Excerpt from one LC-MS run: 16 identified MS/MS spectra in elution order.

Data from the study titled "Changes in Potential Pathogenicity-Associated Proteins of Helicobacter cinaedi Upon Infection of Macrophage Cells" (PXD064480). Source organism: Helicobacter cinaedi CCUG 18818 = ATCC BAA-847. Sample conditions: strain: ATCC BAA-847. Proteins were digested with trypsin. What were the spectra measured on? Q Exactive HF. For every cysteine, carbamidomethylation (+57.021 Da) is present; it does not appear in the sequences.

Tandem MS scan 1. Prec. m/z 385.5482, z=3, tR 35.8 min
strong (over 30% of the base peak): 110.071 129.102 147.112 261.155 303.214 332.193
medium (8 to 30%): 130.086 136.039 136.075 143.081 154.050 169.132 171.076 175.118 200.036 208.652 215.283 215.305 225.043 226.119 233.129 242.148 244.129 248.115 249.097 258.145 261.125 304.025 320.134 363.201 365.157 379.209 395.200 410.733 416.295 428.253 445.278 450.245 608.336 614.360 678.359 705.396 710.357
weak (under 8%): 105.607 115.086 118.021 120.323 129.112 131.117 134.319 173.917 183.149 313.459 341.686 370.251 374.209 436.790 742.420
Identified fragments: 110.071 [imm(H)], 129.102 [y1-18], 130.086 [y1-17], 136.075 [imm(Y)], 147.112 [y1], 242.148 [b2], 244.129 [y2-17], 261.155 [y2], 332.193 [y3], 374.209 [internal PYI], 379.209 [b3], 428.253 [y4-17], 445.278 [y4], 450.245 [b4], 608.336 [y5], 705.396 [y6], 710.357 [b6]
Assignment: LQHAPYIANK (prob. 99%)

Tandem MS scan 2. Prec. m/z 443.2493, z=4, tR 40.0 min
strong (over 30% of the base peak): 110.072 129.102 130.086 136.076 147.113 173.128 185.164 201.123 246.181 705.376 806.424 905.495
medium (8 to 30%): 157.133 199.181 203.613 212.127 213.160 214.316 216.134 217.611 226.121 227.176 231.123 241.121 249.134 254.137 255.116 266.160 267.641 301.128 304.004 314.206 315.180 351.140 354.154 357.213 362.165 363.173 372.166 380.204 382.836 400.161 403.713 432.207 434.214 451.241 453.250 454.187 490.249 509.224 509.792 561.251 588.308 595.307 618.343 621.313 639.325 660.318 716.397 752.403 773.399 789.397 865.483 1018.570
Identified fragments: 110.072 [imm(H)], 129.102 [y1-18], 130.086 [y1-17], 147.113 [y1], 173.128 [internal SL-28], 185.164 [internal LV-28], 199.181 [internal LL-28], 201.123 [internal SL], 213.160 [internal LV], 216.134 [internal SK], 217.611 [b4-17^2+], 226.121 [b4^2+], 227.176 [internal LL], 246.181 [y2], 249.134 [b2-17], 266.160 [b2], 267.641 [b5-18^2+], 314.206 [internal SLL], 357.213 [y3-18], 363.173 [b3-17], 380.204 [b3], 403.713 [y7^2+], 432.207 [internal TSKD], 434.214 [b4-17], 451.241 [b4], 453.250 [y8^2+], 490.249 [y4], 509.792 [y9^2+], 618.343 [y5], 621.313 [b6-18], 639.325 [b6], 705.376 [y6], 752.403 [b7], 789.397 [y7-17], 806.424 [y7], 865.483 [b8], 905.495 [y8], 1018.570 [y9]
Assignment: KHNATSLLVTSKDEVK (prob. 99%)

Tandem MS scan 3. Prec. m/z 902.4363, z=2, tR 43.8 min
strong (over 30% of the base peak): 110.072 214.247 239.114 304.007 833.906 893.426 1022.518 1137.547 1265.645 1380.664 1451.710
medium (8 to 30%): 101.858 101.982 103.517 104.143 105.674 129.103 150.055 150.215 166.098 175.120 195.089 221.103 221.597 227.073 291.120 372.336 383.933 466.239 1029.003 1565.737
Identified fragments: 110.072 [imm(H)], 175.120 [y1], 221.103 [b2-18], 239.114 [b2], 466.239 [y3], 833.906 [y14^2+], 893.426 [precursor-18^2+], 1022.518 [y8], 1137.547 [y9], 1265.645 [y10], 1380.664 [y11], 1451.710 [y12], 1565.737 [y13]
Assignment: HTNADKDSINEIYQR (prob. 99%)

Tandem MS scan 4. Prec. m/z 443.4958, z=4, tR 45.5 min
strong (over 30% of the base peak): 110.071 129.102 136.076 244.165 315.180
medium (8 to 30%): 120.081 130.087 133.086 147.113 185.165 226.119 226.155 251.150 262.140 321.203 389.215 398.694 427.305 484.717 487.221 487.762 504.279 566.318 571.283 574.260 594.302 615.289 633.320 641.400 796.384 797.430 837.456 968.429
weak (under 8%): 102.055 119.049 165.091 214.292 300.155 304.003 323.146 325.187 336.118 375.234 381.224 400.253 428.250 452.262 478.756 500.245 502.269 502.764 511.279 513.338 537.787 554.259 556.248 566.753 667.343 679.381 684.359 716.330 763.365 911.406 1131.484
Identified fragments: 110.071 [imm(H)], 129.102 [y1-18], 130.087 [y1-17], 147.113 [y1], 226.119 [b2-18], 226.155 [y2-18], 244.165 [y2], 323.146 [internal NAH], 381.224 [y3], 452.262 [y4], 478.756 [y9-18^2+], 487.762 [y9^2+], 500.245 [b4], 502.269 [b9-18^2+], 502.764 [b9-17^2+], 511.279 [b9^2+], 537.787 [b10-18^2+], 554.259 [b5-17], 571.283 [b5], 667.343 [b6-17], 679.381 [y6], 837.456 [y8]
Assignment: KDQQALLHSALNAHPK (prob. 99%)
Likely co-fragmented peptide: VLKEGLYGDYENKDK, charge 4, m/z 443.48; its peaks: 262.140 [y2], 504.279 [y4], 633.320 [y5], 796.384 [y6], 911.406 [y7], 968.429 [y8]

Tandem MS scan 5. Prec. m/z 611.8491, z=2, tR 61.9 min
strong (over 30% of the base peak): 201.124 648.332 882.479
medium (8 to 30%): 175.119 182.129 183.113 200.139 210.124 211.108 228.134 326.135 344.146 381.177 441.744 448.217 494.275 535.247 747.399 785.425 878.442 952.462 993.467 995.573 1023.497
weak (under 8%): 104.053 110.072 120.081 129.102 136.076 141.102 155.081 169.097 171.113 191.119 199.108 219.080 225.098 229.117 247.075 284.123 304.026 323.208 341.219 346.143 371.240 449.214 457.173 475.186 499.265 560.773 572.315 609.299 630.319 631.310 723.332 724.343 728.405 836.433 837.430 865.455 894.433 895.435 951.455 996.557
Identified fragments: 175.119 [y1], 200.139 [a2], 210.124 [b2-18], 211.108 [b2-17], 228.134 [b2], 323.208 [b3-18], 341.219 [b3], 371.240 [y3], 441.744 [y9^2+], 572.315 [y5], 728.405 [y7], 785.425 [y8], 865.455 [y9-17], 882.479 [y9]
Assignment: QVIPGGVNSPVR (prob. 99%)

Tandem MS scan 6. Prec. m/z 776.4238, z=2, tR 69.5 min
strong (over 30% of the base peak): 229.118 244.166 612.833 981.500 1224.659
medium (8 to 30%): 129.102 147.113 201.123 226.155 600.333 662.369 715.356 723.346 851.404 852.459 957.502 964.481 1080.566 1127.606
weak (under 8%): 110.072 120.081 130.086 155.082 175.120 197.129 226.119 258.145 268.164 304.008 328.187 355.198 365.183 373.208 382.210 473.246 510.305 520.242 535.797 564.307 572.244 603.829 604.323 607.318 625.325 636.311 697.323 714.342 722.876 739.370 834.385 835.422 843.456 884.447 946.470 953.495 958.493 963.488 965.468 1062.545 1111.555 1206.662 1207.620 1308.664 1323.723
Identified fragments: 129.102 [y1-18], 130.086 [y1-17], 147.113 [y1], 155.082 [internal PG], 197.129 [internal VP], 201.123 [a2], 226.155 [y2-18], 229.118 [b2], 244.166 [y2], 268.164 [internal PGL], 328.187 [b3], 355.198 [y3-18], 373.208 [y3], 382.210 [internal PGLN], 510.305 [internal PGLNK], 535.797 [y9^2+], 564.307 [y10^2+], 600.333 [y5], 603.829 [y11-18^2+], 604.323 [y11-17^2+], 612.833 [y11^2+], 662.369 [y12^2+], 715.356 [y6], 843.456 [y7], 957.502 [y8], 1127.606 [y10], 1224.659 [y11], 1323.723 [y12]
Assignment: VEVPGLNKDNLEPK (prob. 99%)
Likely co-fragmented peptide: EAQNFLQSYPNSR, charge 2, m/z 777.37; its peaks: 175.120 [y1], 473.246 [y4], 636.311 [y5], 723.346 [y6], 851.404 [y7], 964.481 [y8], 1111.555 [y9]

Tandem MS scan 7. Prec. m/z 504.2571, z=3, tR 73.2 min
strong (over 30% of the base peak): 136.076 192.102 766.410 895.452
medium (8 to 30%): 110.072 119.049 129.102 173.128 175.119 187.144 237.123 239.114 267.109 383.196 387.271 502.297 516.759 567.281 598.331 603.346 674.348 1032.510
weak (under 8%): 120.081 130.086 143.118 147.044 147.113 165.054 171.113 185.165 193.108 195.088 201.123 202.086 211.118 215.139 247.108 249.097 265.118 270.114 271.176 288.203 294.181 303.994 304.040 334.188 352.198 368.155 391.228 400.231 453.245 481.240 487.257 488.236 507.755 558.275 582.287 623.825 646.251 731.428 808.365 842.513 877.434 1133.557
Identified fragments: 110.072 [imm(H)], 136.076 [imm(Y)], 175.119 [y1], 187.144 [internal TL-28], 211.118 [internal TH-28], 215.139 [internal TL], 237.123 [a2], 239.114 [internal TH], 247.108 [b2-18], 249.097 [internal HE-18], 265.118 [b2], 267.109 [internal HE], 271.176 [y2-17], 288.203 [y2], 334.188 [internal LTH-18], 352.198 [internal LTH], 368.155 [internal THE], 387.271 [y3], 453.245 [internal TLTH], 481.240 [internal LTHE], 502.297 [y4], 507.755 [y8-18^2+], 516.759 [y8^2+], 558.275 [y9-18^2+], 567.281 [y9^2+], 603.346 [y5], 623.825 [y10^2+], 674.348 [y11^2+], 766.410 [y6], 877.434 [y7-18], 895.452 [y7], 1032.510 [y8], 1133.557 [y9]
Assignment: YTLTHEYTDVLR (prob. 99%)

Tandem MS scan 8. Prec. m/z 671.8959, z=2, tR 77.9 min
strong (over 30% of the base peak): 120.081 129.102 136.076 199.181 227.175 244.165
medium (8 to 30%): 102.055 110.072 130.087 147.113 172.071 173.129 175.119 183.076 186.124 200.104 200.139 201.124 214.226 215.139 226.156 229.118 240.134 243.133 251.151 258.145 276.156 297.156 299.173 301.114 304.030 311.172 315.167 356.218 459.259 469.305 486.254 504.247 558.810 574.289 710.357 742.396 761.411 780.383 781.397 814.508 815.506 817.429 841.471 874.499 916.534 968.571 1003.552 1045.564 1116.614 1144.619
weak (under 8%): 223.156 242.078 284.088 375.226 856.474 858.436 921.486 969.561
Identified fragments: 102.055 [imm(E)], 199.181 [a2], 227.175 [b2], 258.145 [y2-18], 276.156 [y2], 356.218 [internal LLE], 375.226 [y3], 469.305 [b4], 486.254 [y4-18], 558.810 [y9^2+], 761.411 [y6], 856.474 [y7-18], 874.499 [y7], 968.571 [b8], 1116.614 [y9]
Assignment: LLLEIKEEVKE (prob. 99%)

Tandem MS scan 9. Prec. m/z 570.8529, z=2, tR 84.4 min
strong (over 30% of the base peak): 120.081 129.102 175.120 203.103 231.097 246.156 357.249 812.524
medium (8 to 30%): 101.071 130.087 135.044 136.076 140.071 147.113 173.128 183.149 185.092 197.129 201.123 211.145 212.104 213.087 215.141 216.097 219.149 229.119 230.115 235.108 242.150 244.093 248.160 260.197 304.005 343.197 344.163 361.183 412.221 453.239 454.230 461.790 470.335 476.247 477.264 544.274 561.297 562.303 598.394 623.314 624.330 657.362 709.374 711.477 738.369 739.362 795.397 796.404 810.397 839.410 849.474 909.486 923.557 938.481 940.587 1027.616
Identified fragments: 101.071 [imm(Q)], 129.102 [y1-18], 130.087 [y1-17], 147.113 [y1], 173.128 [a2], 201.123 [b2], 260.197 [y2], 343.197 [internal QTL], 357.249 [y3], 412.221 [b4-18], 461.790 [y8-18^2+], 470.335 [y4], 598.394 [y5], 711.477 [y6], 812.524 [y7], 923.557 [y8-17], 940.587 [y8], 1027.616 [y9]
Assignment: LSQTLQIPLK (prob. 99%)

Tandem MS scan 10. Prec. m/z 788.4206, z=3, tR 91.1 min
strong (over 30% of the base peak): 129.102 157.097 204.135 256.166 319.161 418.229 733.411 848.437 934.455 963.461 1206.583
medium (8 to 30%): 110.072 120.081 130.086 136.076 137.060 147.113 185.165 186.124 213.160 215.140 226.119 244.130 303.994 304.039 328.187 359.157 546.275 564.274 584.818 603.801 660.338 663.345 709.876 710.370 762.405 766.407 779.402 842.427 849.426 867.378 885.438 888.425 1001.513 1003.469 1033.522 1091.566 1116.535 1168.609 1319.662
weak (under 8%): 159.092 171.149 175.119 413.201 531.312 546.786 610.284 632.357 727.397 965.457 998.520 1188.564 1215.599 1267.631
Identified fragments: 129.102 [b2^2+], 136.076 [imm(Y)], 175.119 [y1], 564.274 [y6], 663.345 [y7], 762.405 [y8], 934.455 [y10], 1033.522 [y11], 1267.631 [y13]
Assignment: KKAQENNAIVAYVGDVVGTGSSR (prob. 90%)

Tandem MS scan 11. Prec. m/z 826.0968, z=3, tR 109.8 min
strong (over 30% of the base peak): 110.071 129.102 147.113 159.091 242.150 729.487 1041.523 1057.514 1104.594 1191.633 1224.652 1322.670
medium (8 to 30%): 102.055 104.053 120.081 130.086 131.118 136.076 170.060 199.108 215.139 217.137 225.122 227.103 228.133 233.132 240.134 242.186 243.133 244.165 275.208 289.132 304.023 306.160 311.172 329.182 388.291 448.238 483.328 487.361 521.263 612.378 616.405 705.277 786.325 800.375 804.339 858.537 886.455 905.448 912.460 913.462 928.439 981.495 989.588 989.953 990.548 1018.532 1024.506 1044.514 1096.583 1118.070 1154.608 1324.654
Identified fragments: 102.055 [imm(E)], 104.053 [imm(M)], 129.102 [y1-18], 130.086 [y1-17], 147.113 [y1], 215.139 [internal IE-28], 225.122 [b2-17], 242.150 [b2], 242.186 [internal KI], 243.133 [internal IE], 275.208 [y2], 388.291 [y3], 448.238 [b8-17^2+], 483.328 [b4], 487.361 [y4], 521.263 [b9^2+], 612.378 [b5], 616.405 [y5], 729.487 [y6], 858.537 [y7], 989.588 [y8], 1024.506 [b9-17], 1041.523 [b9], 1104.594 [y9], 1118.070 [y19^2+], 1154.608 [b10], 1191.633 [y10], 1322.670 [y11]
Assignment: IQKIENGEELMSDMELEVLKK (prob. 99%)

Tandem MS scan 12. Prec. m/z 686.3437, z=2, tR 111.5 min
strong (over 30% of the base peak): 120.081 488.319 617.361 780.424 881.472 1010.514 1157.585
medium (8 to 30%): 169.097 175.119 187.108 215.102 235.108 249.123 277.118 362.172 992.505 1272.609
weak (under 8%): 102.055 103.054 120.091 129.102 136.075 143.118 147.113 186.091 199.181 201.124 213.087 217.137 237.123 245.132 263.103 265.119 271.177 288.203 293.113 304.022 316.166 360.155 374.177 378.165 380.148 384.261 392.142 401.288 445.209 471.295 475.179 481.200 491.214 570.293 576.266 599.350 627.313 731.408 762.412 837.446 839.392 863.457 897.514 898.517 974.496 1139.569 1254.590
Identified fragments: 102.055 [imm(E)], 120.081 [imm(F)], 136.075 [imm(Y)], 175.119 [y1], 187.108 [a2], 201.124 [internal SL], 215.102 [b2], 235.108 [internal DF-28], 237.123 [internal TY-28], 249.123 [internal FE-28], 263.103 [internal DF], 265.119 [internal TY], 271.177 [y2-17], 277.118 [internal FE], 288.203 [y2], 293.113 [internal YE], 360.155 [internal FET-18], 362.172 [b3], 378.165 [internal FET], 380.148 [internal YES], 384.261 [y3-17], 392.142 [internal DFE], 401.288 [y3], 471.295 [y4-17], 488.319 [y4], 491.214 [b4], 570.293 [y9-18^2+], 599.350 [y5-18], 617.361 [y5], 762.412 [y6-18], 780.424 [y6], 863.457 [y7-18], 881.472 [y7], 992.505 [y8-18], 1010.514 [y8], 1139.569 [y9-18], 1157.585 [y9], 1254.590 [y10-18], 1272.609 [y10]
Assignment: VDFETYESLIR (prob. 99%)

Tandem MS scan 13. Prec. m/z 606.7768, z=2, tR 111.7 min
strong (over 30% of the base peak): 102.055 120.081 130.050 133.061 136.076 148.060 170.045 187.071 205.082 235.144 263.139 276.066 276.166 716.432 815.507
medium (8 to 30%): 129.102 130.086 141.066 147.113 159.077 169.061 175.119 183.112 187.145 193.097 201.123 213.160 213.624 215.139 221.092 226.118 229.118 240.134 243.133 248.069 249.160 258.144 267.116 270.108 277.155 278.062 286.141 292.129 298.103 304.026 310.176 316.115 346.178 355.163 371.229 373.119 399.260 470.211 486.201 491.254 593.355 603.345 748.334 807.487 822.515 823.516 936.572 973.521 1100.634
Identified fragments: 102.055 [imm(E)], 130.050 [y1-18], 136.076 [imm(Y)], 148.060 [y1], 187.071 [y2-18], 205.082 [y2], 235.144 [a2], 240.134 [internal GSL-18], 258.144 [internal GSL], 263.139 [b2], 316.115 [y3-18], 491.254 [b4], 748.334 [b7-18]
Assignment: YVIDMGSLEGE (prob. 90%)

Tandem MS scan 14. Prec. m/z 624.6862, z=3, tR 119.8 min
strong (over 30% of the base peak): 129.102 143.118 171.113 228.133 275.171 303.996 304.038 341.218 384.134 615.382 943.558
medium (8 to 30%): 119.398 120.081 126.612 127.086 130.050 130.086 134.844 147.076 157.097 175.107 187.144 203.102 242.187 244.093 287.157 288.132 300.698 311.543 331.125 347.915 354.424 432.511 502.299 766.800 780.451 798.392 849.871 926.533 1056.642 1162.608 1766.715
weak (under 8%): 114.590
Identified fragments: 130.050 [y1-17], 143.118 [a2], 147.076 [y1], 171.113 [b2], 275.171 [y2], 331.125 [internal SDQ], 341.218 [internal ILN], 502.299 [y4], 615.382 [y5], 798.392 [b8-18], 926.533 [y8-17], 943.558 [y8], 1056.642 [y9]
Assignment: AVTTSDQILNTLLNLKQ (prob. 90%)

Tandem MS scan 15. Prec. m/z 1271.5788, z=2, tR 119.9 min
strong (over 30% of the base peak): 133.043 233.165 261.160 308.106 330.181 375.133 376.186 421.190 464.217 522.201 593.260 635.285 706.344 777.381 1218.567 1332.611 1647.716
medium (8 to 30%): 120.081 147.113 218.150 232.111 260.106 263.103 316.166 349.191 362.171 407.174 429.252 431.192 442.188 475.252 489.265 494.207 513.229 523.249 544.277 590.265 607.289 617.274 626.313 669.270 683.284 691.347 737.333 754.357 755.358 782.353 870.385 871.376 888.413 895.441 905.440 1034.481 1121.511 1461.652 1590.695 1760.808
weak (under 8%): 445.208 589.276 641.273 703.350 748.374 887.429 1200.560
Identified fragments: 120.081 [imm(F)], 133.043 [imm(C(cam))], 147.113 [y1], 218.150 [y2], 232.111 [internal CV-28], 233.165 [a2], 260.106 [internal CV], 261.160 [b2], 263.103 [internal DF], 308.106 [internal FC], 349.191 [y3], 362.171 [internal VDF], 375.133 [internal CVD], 376.186 [internal DFL], 407.174 [internal FCV], 421.190 [b3], 464.217 [y4], 475.252 [internal VDFL], 513.229 [internal PSEQA], 522.201 [internal FCVD], 593.260 [y5], 607.289 [a5], 617.274 [b5-18], 626.313 [internal PSEQAL], 635.285 [b5], 706.344 [y6], 754.357 [a6], 777.381 [y7], 782.353 [b6], 887.429 [y8-18], 888.413 [y8-17], 895.441 [b7], 905.440 [y8], 1034.481 [y9], 1121.511 [y10], 1200.560 [y11-18], 1218.567 [y11], 1332.611 [y12], 1461.652 [y13], 1590.695 [y14], 1647.716 [y15], 1760.808 [y16]
Assignment: IFCVDFLGEENPSEQALEDMAK (prob. 99%)

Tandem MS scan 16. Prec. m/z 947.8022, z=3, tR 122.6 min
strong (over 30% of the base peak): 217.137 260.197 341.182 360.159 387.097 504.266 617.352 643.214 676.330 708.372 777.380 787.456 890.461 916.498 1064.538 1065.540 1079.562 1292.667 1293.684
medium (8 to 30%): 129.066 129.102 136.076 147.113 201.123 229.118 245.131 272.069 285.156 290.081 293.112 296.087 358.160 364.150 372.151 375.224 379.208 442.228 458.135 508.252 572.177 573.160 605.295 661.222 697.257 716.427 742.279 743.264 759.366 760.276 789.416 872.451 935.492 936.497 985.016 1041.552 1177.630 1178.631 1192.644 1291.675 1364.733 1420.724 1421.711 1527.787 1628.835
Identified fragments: 129.102 [y1-18], 136.076 [imm(Y)], 147.113 [y1], 201.123 [internal DL-28], 229.118 [internal DL], 260.197 [y2], 272.069 [b2-18], 285.156 [internal NAV], 290.081 [b2], 293.112 [internal YE], 341.182 [internal PDK], 358.160 [internal IED], 364.150 [internal YEA], 372.151 [internal DANA], 375.224 [y3], 387.097 [b3-18], 442.228 [internal PDKT], 458.135 [b4-18], 504.266 [y4], 572.177 [b5-18], 573.160 [b5-17], 605.295 [internal PDKTY], 617.352 [y5], 643.214 [b6-18], 661.222 [b6], 676.330 [internal PDKTYA], 742.279 [b7-18], 743.264 [b7-17], 787.456 [y7], 916.498 [y8], 985.016 [y17^2+], 1041.552 [y18^2+], 1079.562 [y9], 1192.644 [y10], 1293.684 [y11], 1364.733 [y12], 1527.787 [y13], 1628.835 [y14]
Assignment: ECDANAVIPDKTYATIYEAVIEDLK (prob. 99%)
Likely co-fragmented peptide: MLDLENIENLSLEFGR, charge 2, m/z 946.98; its peaks: 245.131 [b2], 360.159 [b3], 379.208 [y3], 508.252 [y4], 708.372 [y6], 935.492 [y8], 1064.538 [y9]